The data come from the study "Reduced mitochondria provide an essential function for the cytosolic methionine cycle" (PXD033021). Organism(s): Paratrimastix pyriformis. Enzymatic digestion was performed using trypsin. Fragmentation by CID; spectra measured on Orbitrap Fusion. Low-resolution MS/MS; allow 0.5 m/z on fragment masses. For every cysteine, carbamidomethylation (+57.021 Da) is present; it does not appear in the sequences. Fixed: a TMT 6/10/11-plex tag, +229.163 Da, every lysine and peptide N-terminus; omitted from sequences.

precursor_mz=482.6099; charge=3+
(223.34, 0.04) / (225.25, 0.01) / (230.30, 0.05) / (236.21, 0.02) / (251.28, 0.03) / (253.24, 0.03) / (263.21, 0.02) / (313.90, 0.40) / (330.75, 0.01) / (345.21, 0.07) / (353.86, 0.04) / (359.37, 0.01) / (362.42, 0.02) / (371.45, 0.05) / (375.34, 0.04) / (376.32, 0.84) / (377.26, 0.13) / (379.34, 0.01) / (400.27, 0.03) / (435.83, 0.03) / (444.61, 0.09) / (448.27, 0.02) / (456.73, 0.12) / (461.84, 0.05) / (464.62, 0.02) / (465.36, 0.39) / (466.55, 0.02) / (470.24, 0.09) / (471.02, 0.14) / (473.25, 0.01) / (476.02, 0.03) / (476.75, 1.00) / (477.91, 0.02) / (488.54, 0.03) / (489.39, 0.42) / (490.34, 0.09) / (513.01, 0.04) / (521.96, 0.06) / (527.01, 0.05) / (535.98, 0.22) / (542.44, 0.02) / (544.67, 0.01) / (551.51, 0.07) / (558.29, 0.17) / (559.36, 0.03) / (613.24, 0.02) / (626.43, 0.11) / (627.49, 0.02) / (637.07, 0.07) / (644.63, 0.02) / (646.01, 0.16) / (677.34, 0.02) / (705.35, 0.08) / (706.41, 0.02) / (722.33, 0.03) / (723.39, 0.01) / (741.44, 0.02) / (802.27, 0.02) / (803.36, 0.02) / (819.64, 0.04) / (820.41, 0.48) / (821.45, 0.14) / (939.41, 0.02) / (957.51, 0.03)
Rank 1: DVNFDHIK - 0.99
Mods: only the fixed ones; Theoretical neutral mass: 1444.8080 Da; Share of listed intensity explained: 71%; Backbone bonds with an ion: 6 of 7; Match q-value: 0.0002; Source protein: T-complex protein 1 subunit epsilon (PAPYR_797, A0ABQ8UUH6); Protein's organism: Paratrimastix pyriformis; Observed mass: 1444.808 Da
Marked peaks:
- y1, 376.32
- y2, 489.39
- y3, 626.43
- y3²⁺, 313.90
- y4, 741.44
- y4²⁺, 371.45
- y5²⁺, 444.61
- y7²⁺, 551.51
- b1, 345.21
- b3, 558.29
- b4, 705.35
- b5, 820.41
- b6, 957.51
- b7²⁺, 535.98
- b6-H2O²⁺, 470.24
- p-H2O³⁺, 476.75
- y1+i, 377.26
- y2+i, 490.34
- b3+i, 559.36
- y3+i, 627.49
- b4+i, 706.41
- b5+i, 821.45